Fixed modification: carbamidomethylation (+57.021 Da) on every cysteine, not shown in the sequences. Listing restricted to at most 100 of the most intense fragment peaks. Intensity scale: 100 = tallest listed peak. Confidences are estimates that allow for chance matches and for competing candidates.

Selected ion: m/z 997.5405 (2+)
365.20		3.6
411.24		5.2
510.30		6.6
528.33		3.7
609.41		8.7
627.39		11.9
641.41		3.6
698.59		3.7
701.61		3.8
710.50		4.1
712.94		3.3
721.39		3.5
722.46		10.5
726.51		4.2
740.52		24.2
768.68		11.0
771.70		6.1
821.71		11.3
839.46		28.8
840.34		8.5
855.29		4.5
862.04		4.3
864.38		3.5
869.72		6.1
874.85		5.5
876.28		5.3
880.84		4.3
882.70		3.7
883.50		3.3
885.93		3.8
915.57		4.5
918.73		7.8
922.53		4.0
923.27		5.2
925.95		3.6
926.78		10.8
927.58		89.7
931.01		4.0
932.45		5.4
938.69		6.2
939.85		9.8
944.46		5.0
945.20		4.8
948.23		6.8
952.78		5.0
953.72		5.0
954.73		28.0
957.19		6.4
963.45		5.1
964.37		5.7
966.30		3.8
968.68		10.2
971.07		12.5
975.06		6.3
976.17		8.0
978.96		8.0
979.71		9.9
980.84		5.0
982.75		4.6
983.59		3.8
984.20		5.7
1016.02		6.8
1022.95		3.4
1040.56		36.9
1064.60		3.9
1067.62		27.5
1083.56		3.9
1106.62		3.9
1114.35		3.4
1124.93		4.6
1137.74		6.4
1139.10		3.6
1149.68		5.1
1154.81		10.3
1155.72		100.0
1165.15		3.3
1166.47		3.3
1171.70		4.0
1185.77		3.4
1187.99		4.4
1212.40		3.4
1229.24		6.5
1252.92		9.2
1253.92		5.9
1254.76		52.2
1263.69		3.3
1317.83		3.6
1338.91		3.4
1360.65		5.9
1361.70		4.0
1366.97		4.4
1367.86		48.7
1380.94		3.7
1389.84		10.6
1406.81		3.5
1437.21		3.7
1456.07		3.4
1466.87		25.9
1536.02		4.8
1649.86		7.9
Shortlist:
- ELADVVLVDIPQ[Deamidated]LENPTK | 95%
Modified residues: deamidation on Q12
Formula: C89H148N20O31
Calculated mass: 1993.0619 Da
Intensity explained: 59%
Backbone bonds with an ion: 10 of 17
Measured neutral mass: 1993.066 Da
Order not shown by the fragments: E1-V5, P11-Q12, P16-K18
Peak annotations: y10 (1155.72), y8 (927.58), y11 (1254.76), y12 (1367.86), y9 (1040.56), b8 (839.46), b9 (954.73), b10 (1067.62), y13 (1466.87), b7 (740.52), b6 (627.39), b8-H2O (821.71), b13-NH3 (1389.84), b7-H2O (722.46), b6-H2O (609.41), b8 M+1 (840.34), b15 (1649.86), b5-H2O (510.30), y10-H2O (1137.74), b4-H2O (411.24), b14 (1536.02), y6 (701.61), b5 (528.33), b13 (1406.81)

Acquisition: The sample was obtained from Bacillus subtilis subsp. subtilis str. 168. The sample: strain: 168 trp+; material: cells (intracellular proteins); extract: Lys-C digest; method: LTQ Orbitrap Elite, CID. Which fragmentation method? CID. Expect fragment mass errors of up to 0.5 m/z.